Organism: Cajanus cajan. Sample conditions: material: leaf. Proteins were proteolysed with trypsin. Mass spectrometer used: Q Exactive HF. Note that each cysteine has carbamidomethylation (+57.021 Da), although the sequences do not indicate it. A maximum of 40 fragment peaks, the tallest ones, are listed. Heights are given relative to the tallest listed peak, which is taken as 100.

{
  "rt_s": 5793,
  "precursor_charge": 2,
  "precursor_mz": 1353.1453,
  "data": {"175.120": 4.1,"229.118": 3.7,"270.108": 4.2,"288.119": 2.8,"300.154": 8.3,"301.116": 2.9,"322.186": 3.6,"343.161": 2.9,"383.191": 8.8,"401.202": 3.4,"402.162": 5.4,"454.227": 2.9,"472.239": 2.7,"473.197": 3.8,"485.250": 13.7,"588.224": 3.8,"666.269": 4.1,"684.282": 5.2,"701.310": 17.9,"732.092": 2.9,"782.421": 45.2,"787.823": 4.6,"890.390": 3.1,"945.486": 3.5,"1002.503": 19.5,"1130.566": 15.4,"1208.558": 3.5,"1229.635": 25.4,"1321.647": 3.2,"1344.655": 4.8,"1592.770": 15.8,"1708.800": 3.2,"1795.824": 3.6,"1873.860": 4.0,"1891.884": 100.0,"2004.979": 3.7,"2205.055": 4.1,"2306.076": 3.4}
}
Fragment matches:
| m/z | ion |
|---|---|
| 175.120 | y1 |
| 322.186 | y2 |
| 485.250 | y3 |
| 782.421 | y6 |
| 945.486 | y7 |
| 1002.503 | y8 |
| 1130.566 | y9 |
| 1229.635 | y10 |
| 1344.655 | y11 |
| 1592.770 | y13 |
| 1891.884 | y16 |
| 2004.979 | y17 |
| 229.118 | b2 |
| 300.154 | b3 |
| 401.202 | b4 |
| 472.239 | b5 |
| 701.310 | b7 |
| 1873.860 | y16-H2O |
| 383.191 | b4-H2O |
| 454.227 | b5-H2O |
| 684.282 | b7-NH3 |
| 270.108 | DAT-H2O internal |
| 288.119 | DAT internal |
| 301.116 | AND internal |
| 343.161 | NDI internal |
| 402.162 | TAND internal |
Top hit: LDATANDIPSDTFDVQGYPTVYFR - 0.99
Theoretical neutral mass: 2704.2657 Da
Precursor error: +3.8 ppm
Intensity explained: 88%
Backbone bonds with an ion: 16 of 23
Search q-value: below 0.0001
Species: Cajanus cajan
Measured neutral mass: 2704.276 Da
Order taken from the database: L1-D2, N6-D7, P9-D11, T12-F13, P19-V21